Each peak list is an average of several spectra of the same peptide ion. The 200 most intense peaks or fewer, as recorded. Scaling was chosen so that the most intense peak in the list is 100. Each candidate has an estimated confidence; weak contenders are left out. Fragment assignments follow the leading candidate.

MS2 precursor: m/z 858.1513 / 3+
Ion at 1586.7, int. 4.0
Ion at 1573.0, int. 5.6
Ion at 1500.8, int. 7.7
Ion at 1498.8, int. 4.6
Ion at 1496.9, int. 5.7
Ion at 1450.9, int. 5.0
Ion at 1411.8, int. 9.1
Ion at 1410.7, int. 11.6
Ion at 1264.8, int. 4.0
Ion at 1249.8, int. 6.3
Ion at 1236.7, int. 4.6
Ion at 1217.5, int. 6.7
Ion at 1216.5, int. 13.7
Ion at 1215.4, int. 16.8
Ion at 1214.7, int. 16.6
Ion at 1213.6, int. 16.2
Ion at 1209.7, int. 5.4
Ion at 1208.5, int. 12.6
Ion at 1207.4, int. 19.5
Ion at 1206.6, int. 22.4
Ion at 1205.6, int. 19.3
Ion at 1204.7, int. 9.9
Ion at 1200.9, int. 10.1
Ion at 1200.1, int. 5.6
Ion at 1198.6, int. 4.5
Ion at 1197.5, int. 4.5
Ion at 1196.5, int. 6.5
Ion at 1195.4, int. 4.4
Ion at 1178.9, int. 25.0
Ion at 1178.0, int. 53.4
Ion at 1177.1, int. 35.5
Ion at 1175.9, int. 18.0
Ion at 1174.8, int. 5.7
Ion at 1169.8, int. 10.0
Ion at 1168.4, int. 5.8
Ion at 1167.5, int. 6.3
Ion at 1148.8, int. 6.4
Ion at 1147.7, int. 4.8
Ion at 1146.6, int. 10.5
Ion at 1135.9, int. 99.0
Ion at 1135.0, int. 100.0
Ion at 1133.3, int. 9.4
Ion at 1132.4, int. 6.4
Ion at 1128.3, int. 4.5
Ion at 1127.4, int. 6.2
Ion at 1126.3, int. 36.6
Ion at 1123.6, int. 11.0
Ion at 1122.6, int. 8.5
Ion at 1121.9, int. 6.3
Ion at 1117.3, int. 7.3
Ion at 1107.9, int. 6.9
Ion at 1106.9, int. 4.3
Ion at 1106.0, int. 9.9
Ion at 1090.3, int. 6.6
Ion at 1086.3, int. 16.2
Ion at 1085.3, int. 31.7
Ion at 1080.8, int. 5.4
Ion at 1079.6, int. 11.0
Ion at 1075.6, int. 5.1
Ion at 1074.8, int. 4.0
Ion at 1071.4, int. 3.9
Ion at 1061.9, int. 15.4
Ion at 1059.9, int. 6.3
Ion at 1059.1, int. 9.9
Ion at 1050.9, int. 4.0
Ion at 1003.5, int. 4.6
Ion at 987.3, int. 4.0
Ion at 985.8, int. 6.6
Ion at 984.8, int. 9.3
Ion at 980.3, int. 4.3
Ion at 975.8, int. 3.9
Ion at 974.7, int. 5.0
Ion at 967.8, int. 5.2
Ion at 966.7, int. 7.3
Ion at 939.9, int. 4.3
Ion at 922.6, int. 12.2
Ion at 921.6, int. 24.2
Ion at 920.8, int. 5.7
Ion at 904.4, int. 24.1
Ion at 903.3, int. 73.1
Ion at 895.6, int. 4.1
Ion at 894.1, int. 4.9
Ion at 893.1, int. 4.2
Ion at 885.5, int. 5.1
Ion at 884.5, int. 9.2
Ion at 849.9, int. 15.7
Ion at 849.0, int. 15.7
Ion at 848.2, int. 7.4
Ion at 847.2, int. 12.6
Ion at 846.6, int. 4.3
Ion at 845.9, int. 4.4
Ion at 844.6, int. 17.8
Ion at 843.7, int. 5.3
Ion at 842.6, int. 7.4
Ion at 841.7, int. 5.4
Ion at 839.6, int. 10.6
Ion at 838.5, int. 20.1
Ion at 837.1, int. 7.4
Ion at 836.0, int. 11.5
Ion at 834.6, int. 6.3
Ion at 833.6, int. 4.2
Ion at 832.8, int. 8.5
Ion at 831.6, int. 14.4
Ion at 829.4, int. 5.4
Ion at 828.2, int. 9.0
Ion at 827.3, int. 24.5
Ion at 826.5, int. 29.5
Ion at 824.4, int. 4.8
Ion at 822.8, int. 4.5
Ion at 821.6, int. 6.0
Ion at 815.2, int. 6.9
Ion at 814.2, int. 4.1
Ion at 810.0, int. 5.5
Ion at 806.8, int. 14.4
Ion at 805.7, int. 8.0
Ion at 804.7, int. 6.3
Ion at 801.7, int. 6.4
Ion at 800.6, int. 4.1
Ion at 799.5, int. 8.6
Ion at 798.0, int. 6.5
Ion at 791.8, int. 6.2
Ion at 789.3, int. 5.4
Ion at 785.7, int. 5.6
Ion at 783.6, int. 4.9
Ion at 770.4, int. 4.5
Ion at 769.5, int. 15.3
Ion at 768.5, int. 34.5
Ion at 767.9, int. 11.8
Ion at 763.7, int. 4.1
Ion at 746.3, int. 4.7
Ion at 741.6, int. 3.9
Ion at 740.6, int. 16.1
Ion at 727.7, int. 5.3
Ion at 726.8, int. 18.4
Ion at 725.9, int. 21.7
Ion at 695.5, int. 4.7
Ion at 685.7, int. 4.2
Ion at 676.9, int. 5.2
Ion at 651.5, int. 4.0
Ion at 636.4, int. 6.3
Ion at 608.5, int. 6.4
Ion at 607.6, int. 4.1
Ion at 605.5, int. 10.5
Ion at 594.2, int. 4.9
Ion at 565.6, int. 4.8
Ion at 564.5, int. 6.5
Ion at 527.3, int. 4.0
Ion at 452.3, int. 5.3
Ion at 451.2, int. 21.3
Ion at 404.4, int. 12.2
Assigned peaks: b1 at 404.4, y1 at 451.2, y1 iso1 at 452.3, y2 at 564.5, b3 at 605.5, y3 at 695.5, y7++ at 725.9, b4 at 768.5, b4 iso1 at 769.5, b9++ at 826.5, y10++ at 903.3, y5 at 921.6, y5 iso1 at 922.6, y11++ at 984.8, b13++ at 1061.9, y13++ at 1085.3, b7 at 1122.6, y7 at 1450.9
Suggested sequence: (itraq8)-VSNYPPC(cam)PK(itraq8)PEMIK(itraq8)
Estimated confidence: 99%
Alternatives: n/a
Chemical formula: C95[13C]21H190N27[15N]3O30S2 | Monoisotopic mass: 2571.4321 Da | Explained intensity: 20% | Bond coverage: 8 of 13 | Source protein: 1-aminocyclopropane-1-carboxylate oxidase 2 (ACO2, Q41931) | Protein positions: 162-175 | Taxon: Arabidopsis thaliana | Order not fixed by the main ion series: S2-N3, P5-C7, P8-K9, P10-E11

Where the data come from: organism=Arabidopsis thaliana. Fragmentation mode: CID. Expect fragment mass errors of up to 0.5 m/z.